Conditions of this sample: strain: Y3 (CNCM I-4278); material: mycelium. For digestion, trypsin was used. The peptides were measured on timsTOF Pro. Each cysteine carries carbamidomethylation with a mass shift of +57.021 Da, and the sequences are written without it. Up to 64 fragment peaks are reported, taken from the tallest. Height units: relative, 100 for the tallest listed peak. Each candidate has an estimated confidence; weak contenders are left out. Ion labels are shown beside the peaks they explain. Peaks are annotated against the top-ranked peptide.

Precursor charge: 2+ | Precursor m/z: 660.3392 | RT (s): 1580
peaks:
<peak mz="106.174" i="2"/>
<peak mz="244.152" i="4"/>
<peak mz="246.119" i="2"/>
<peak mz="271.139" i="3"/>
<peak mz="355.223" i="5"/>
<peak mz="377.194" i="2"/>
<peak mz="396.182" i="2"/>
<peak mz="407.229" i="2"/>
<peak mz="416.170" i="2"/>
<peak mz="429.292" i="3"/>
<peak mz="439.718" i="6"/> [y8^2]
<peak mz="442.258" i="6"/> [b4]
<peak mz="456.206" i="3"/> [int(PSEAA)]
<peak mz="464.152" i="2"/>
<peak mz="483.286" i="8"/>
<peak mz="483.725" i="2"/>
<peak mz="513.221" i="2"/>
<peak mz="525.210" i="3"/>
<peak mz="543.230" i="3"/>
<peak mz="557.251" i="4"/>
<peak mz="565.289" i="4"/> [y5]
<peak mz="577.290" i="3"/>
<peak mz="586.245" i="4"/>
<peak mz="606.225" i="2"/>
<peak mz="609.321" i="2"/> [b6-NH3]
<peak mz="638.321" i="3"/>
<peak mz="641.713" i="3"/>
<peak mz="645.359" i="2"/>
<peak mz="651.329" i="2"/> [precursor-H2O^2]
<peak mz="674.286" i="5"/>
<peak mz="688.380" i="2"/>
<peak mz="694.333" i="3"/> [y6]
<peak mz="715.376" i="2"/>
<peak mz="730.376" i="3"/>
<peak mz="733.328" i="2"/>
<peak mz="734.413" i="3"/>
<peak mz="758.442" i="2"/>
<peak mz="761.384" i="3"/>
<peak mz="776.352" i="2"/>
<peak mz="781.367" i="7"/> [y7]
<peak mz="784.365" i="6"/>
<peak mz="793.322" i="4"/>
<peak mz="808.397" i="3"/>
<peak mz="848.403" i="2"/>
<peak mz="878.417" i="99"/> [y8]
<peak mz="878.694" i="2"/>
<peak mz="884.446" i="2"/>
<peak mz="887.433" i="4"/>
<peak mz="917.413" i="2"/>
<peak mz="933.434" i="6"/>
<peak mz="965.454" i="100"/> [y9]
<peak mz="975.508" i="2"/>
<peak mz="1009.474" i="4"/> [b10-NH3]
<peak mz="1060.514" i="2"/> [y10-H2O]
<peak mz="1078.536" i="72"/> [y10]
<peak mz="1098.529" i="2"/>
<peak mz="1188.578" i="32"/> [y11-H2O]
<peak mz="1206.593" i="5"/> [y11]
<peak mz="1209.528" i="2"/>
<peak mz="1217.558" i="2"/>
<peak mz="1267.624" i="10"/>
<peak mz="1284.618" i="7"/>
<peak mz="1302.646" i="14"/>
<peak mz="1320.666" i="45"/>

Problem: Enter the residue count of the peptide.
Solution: 12 residues long.

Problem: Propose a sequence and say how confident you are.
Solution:
#1 IQLSPSEAAEFK	high, 99%